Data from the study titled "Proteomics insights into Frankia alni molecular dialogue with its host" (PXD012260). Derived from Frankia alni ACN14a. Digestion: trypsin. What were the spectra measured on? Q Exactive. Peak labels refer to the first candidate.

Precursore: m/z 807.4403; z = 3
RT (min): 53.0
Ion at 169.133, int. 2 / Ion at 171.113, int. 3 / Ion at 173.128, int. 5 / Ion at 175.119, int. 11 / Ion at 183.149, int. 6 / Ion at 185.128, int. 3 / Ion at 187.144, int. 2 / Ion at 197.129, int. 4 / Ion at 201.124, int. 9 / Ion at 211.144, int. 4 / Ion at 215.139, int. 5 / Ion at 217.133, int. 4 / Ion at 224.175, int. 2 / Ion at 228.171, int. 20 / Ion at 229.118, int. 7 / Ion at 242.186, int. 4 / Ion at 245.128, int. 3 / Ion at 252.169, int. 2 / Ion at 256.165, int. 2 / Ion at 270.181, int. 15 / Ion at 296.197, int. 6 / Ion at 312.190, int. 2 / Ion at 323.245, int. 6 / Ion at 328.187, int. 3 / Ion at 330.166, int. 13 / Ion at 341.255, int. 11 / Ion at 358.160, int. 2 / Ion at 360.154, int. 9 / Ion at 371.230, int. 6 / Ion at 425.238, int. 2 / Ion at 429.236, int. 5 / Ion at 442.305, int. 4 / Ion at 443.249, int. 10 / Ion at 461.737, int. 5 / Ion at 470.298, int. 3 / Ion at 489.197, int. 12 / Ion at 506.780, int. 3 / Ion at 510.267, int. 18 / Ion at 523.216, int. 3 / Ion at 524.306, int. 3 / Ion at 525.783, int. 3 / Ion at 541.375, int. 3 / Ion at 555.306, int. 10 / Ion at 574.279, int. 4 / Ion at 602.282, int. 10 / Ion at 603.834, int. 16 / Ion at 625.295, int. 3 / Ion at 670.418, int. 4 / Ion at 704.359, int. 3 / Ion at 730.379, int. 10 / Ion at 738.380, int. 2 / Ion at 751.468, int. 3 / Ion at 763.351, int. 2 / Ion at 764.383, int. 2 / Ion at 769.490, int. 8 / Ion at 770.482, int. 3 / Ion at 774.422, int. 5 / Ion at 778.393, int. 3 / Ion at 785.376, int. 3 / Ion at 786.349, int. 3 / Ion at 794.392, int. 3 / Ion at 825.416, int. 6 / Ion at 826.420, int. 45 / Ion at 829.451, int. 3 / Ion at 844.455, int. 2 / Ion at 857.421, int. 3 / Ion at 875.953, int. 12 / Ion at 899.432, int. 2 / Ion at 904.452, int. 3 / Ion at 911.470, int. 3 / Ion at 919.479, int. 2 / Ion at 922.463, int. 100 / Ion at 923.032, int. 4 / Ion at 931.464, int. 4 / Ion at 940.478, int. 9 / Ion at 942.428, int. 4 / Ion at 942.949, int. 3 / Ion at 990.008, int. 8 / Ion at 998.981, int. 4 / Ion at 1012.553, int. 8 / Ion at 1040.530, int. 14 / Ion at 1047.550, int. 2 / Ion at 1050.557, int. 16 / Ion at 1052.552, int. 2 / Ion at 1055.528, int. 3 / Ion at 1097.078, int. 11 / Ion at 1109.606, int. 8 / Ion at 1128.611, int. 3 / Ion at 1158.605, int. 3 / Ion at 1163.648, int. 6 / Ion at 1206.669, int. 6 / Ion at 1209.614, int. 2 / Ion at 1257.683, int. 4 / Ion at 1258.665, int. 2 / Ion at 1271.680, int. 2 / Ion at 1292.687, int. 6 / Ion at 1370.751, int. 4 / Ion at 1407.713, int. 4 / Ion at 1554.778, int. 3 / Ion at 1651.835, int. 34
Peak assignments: 175.119 is y1, 510.267 is y4, 625.295 is y5, 738.380 is y6, 825.416 is y7, 922.463 is y8, 461.737 is y8²⁺, 1050.557 is y9, 525.783 is y9²⁺, 1163.648 is y10, 1292.687 is y11, 1407.713 is y12, 704.359 is y12²⁺, 1554.778 is y13, 1651.835 is y14, 826.420 is y14²⁺, 875.953 is y15²⁺, 940.478 is y16²⁺, 990.008 is y17²⁺, 1040.530 is y18²⁺, 1097.078 is y19²⁺, 774.422 is y20³⁺, 228.171 is b2, 341.255 is b3, 442.305 is b4, 541.375 is b5, 670.418 is b6, 769.490 is b7, 1257.683 is b11, 1370.751 is b12, 904.452 is y8-H2O, 931.464 is y16-H2O²⁺, 211.144 is b2-NH3, 323.245 is b3-H2O, 751.468 is b7-H2O, 169.133 is internal VP-CO, 173.128 is internal TV-CO, 187.144 is internal LT-CO, 197.129 is internal VP, 201.124 is internal TV, 215.139 is internal LT, 217.133 is internal PF-CO, 229.118 is internal VE, 242.186 is internal KL, 245.128 is internal PF, 328.187 is internal VEV, 330.166 is internal TVE, 358.160 is internal DEL, 360.154 is internal PFD, 371.230 is internal ELK, 425.238 is internal VEVP, 429.236 is internal TVEV, 443.249 is internal LTVE, 489.197 is internal PFDE, 602.282 is internal PFDEL, 730.379 is internal PFDELK
What it could be:
#1 VKLTVEVPFDELKPSLDATYR	99%
Modified residues: none; Formula: C111H178N26O34; Intensity explained: 75%; Bonds covered: 18 of 20; Source protein: Trigger factor (tig, Q0RPH4); Location: 13-33; Species: Frankia alni; Precursor neutral mass: 2419.299 Da; Stretches of unproven order: A18-Y20